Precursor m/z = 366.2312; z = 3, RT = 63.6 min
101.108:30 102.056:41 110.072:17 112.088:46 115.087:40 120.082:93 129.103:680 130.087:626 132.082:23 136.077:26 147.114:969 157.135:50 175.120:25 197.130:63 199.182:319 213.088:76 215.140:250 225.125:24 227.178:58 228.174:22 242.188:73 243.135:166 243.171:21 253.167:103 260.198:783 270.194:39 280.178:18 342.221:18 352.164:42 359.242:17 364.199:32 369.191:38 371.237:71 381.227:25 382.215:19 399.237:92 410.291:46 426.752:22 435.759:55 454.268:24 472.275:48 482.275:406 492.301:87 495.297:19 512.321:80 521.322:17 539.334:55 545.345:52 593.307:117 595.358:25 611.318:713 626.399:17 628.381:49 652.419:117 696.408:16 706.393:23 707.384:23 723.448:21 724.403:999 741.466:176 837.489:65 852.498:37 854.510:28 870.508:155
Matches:
- ILEIRPDIK	high
PTMs: none; Chemical formula: C50H89N13O14; Mass error: +6.0 ppm; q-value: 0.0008; Protein: Long-chain fatty acid-CoA ligase (FAA4, A0A1D8PU56); Position in protein: 226-234; Protein's organism: Candida albicans; Order taken from the database: P6-D7
Labelled peaks: y_1 at 147.114, y_2 at 260.198, y_4 at 472.275, y_5 at 628.381, y_6 at 741.466, y_6++ at 371.237, y_7 at 870.508, y_7++ at 435.759, y_8++ at 492.301, b_2 at 227.178, b_7 at 837.489, y_1-H2O at 129.103, y_1-NH3 at 130.087, y_2-H2O at 242.188, y_2-NH3 at 243.171, y_4-H2O at 454.268, y_7-H2O at 852.498, y_7-H2O++ at 426.752, a_2 at 199.182, internal PD at 213.088, internal LE-CO at 215.140, internal LE-H2O at 225.125, internal LE at 243.135, internal IR at 270.194, internal RPD at 369.191, internal EIR-H2O at 381.227, internal EIR at 399.237, internal IRPD at 482.275, internal LEIR at 512.321, imm(K) at 101.108, imm(E) at 102.056, imm(R-NH3) at 112.088

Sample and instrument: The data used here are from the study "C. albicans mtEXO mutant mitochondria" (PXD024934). The specimen is from Candida albicans. The sample: material: isolated mitochondria; extract: FASP trypsin digest. Digested with trypsin. Fragmentation was carried out by HCD, with LTQ Orbitrap Elite as the instrument.